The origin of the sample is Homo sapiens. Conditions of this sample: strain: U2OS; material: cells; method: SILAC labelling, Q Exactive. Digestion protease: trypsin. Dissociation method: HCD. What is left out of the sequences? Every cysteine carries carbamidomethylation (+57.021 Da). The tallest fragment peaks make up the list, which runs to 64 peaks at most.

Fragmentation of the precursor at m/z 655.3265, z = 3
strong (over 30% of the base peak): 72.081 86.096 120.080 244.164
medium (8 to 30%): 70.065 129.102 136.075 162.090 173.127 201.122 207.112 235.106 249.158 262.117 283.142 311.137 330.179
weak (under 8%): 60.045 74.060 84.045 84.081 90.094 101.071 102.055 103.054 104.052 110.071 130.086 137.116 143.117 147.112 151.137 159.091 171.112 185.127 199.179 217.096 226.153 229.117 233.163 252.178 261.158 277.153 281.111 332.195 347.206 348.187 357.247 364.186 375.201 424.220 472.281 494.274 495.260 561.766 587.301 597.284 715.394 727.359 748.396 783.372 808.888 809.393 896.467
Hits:
- FSLYFLAYEDKN[Deamidated]DIPK 0.99
PTMs: deamidation on N12
Molecular formula: C94H134N18O28
Intensity explained: 81%
Source protein: Lactoylglutathione lyase (GLO1, Q04760)
Residues: 68-83
Organism: Homo sapiens
Labelled peaks:
imm F: 120.08
imm L/I: 86.10
y2: 244.16
a2: 207.11
imm Y: 136.08
b2: 235.11
imm P: 70.07
b3-H2O: 330.18
y1-H2O: 129.10
internal YF: 311.14
internal SL: 201.12
internal YF-CO: 283.14
internal LY-CO: 249.16
internal SL-CO: 173.13
internal LY: 277.15
y12++: 727.36
b2-H2O: 217.10
internal LYF: 424.22
internal FL-CO: 233.16
imm K-NH3: 84.08
y10++: 597.28
y1: 147.11
y3: 357.25
y2-H2O: 226.15
imm E: 102.06
internal FL: 261.16
internal SLY: 364.19
imm E-H2O: 84.05
internal DI: 229.12
y5: 587.30
y13++ 13C: 809.39
internal FLA: 332.20
b3: 348.19
y13++: 808.89
internal YFLA: 495.26
internal LA: 185.13
y6: 715.39
imm S: 60.05
y9++: 561.77
y1-NH3: 130.09
y1++: 74.06